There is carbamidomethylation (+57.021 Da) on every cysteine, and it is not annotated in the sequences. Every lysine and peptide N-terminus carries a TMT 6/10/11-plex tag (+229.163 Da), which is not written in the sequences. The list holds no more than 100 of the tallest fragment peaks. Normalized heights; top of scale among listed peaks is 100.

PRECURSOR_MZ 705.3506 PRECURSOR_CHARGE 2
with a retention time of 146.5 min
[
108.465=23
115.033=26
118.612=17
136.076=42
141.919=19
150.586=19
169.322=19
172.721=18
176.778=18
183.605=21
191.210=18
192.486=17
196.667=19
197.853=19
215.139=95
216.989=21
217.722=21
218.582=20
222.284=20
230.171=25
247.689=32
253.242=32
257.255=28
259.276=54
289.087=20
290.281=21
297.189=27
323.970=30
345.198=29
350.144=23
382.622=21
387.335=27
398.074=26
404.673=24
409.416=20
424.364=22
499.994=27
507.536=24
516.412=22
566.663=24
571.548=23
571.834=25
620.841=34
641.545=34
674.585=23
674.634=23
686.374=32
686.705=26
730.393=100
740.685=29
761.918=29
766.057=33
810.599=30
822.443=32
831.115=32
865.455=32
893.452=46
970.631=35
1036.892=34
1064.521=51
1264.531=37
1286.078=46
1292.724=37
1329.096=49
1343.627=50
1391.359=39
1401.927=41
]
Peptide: DLGTNYGNMPV (firm, 99%)
Modifications: only the fixed ones
Calculated mass: 1408.6860 Da
Mass error: +0.5 ppm
Share of listed intensity explained: 19%
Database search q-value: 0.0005
Organism: Mytilus galloprovincialis
Order not shown by the fragments: L2-N5, G7-N8, P10-V11
Peak identities:
215.139	y2+
345.198	b1+
730.393	b5+
893.452	b6+
1064.521	b8+
136.076	Imm-Y
230.171	intact tag

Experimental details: Sample species: Mytilus galloprovincialis. The sample: run type: fraction series; material: gills; mixed conditions: control, solvent control (acetone) and TDCPP 10 µg/L at 7 and 28 days; extract: high pH reversed-phase peptide fraction; fraction: fraction 3. Digest: trypsin. Run on LTQ Orbitrap Elite.